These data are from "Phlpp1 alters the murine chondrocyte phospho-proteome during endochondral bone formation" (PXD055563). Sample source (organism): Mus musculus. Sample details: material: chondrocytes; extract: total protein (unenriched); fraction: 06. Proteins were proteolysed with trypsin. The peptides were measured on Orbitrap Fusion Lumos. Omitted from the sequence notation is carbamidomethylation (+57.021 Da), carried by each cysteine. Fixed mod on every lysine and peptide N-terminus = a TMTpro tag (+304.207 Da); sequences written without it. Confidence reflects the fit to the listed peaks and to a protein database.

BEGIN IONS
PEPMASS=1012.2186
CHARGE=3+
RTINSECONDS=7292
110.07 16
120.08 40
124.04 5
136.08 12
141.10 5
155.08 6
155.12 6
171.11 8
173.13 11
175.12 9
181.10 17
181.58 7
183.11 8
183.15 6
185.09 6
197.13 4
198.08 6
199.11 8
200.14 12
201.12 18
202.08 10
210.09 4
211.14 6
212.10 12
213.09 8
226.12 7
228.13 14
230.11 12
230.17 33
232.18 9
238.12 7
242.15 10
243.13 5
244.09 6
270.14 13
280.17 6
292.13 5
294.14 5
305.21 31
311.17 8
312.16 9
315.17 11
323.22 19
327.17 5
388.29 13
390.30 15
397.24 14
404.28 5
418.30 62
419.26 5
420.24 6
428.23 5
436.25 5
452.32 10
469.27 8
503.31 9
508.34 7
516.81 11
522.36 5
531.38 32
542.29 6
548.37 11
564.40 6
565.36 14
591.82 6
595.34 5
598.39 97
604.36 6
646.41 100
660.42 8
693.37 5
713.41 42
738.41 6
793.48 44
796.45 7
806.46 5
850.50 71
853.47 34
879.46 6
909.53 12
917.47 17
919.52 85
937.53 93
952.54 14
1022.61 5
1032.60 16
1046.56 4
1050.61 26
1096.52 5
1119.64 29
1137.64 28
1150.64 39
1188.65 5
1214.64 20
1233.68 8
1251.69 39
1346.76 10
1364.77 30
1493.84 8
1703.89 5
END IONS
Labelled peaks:
598.39 y2 +FK
713.41 y3 +N(deam)
917.47 y5 +GM(ox)
1214.64 y8 +PTV
418.30 b1 +L
531.38 b2 +L
646.41 b3 +D
793.48 b4 +F
850.50 b5 +G
937.53 b6 +S
1050.61 b7 +L
1137.64 b8 +S
1251.69 b9 +N
1364.77 b10 +L
796.45 y4-CH4SO
853.47 y5-CH4SO
952.54 y6-CH4SO
1150.64 y8-CH4SO
919.52 b6-H2O
1032.60 b7-H2O
1119.64 b8-H2O
1233.68 b9-H2O
1346.76 b10-H2O
390.30 a1
909.53 a6
1022.61 a7
171.11 internal PT-CO
173.13 internal SL-CO
181.10 internal PT-H2O
183.11 internal SL-H2O
199.11 internal PT
200.14 internal NL-CO
201.12 internal SL
202.08 internal SN
212.10 internal TQ-H2O
226.12 internal QP
228.13 internal NL
230.11 internal TQ
242.15 internal LQ
292.13 internal FGS
315.17 internal LSN
327.17 internal TQP
120.08 imm(F)
305.21 tag ion
Candidate: LLDFGSLSNLQVTQPTVGM(ox)N(deam)FK 0.99
PTMs: oxidation on M19 and deamidation on N20 | Theoretical neutral mass: 3033.6342 Da | Explained intensity: 74% | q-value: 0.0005 | Species: Mus musculus | Observed mass: 3033.634 Da | Order taken from the database: Q11-Q14, P15-V17, G18-M19, F21-K22